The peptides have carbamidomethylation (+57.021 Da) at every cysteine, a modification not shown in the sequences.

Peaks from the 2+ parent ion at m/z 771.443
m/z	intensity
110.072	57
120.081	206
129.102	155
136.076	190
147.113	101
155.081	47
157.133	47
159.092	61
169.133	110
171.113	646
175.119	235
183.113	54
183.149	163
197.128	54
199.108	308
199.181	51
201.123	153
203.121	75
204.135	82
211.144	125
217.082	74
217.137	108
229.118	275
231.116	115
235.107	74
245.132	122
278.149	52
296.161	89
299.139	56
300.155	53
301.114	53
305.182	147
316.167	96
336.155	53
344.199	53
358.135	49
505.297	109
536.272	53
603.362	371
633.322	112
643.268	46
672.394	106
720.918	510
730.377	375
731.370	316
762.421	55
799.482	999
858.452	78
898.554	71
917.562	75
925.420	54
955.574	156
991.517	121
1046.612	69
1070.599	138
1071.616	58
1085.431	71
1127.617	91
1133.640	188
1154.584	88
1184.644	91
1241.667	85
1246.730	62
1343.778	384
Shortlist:
1) TPPLSESVLITVTGK, probability 99%
PTMs: none; Chemical formula: C69H120N16O23; Bonds covered: 10 of 14; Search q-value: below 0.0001; Protein: Phosphoserine phosphatase (serB, Q1DDC4); Residues: 2-16; Taxon: Myxococcus xanthus
Peak assignments: 129.10: y1-H2O, 147.11: y1, 171.11: a2, 199.11: b2, 204.14: y2, 278.15: b3-H2O, 296.16: b3, 305.18: y3, 505.30: y5, 672.39: y13 2+, 720.92: y14 2+, 917.56: y9, 1046.61: y10, 1133.64: y11, 1246.73: y12, 1343.78: y13

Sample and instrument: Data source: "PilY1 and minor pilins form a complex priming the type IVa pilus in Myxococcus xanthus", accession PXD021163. This sample is of Myxococcus xanthus DK 1622 origin. Recorded for this sample: strain: DK1622 derivative. The proteins were cleaved with trypsin. Data were collected on Q Exactive.